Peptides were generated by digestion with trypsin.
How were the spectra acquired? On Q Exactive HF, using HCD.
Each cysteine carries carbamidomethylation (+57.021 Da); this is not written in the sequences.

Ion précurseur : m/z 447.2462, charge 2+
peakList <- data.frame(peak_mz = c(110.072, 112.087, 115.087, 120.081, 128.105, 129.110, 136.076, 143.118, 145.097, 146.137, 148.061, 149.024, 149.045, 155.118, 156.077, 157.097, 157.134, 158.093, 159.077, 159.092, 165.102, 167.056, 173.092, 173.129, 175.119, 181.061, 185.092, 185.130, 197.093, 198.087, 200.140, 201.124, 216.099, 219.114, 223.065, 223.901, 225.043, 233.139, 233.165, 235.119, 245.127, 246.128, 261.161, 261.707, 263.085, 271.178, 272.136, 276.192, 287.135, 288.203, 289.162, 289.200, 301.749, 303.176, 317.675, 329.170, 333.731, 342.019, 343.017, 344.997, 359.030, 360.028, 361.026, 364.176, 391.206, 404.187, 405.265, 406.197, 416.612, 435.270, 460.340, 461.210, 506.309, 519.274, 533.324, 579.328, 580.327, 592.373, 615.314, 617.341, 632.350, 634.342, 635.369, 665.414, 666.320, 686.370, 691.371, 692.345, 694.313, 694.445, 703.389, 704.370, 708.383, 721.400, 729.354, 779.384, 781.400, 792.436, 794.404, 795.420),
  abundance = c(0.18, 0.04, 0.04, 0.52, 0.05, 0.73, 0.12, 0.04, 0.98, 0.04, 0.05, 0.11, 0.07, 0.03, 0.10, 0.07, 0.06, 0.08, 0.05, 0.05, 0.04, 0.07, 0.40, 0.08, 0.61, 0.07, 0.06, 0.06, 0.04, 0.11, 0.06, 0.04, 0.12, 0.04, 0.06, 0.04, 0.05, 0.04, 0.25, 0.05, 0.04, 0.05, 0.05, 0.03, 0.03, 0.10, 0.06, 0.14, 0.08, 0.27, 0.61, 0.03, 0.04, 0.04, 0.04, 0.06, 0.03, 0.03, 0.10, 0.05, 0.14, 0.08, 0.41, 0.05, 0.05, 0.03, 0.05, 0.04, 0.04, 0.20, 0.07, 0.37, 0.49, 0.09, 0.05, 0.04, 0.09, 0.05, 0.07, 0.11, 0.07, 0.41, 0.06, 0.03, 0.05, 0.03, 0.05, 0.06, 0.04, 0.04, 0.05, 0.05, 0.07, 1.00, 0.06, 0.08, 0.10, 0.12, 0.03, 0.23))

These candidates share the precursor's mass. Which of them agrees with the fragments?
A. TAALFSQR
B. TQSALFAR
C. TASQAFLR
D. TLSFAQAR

Pick C, TASQAFLR. Ion types: b and y; matched: 5 for A, 3 for B, 7 for C and 2 for D.

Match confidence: 0.99
Fragment matches:
m/z 721.400: y6
m/z 145.097: a2
m/z 175.119: y1
m/z 120.081: imm(F)
m/z 506.309: y4
m/z 173.092: b2
m/z 288.203: y2
m/z 435.270: y3
m/z 792.436: y7
m/z 617.341: y5-NH3
m/z 271.178: y2-NH3
m/z 287.135: ASQ internal
m/z 158.093: y1-NH3
m/z 704.370: y6-NH3
m/z 703.389: y6-H2O
m/z 112.087: imm(R-NH3)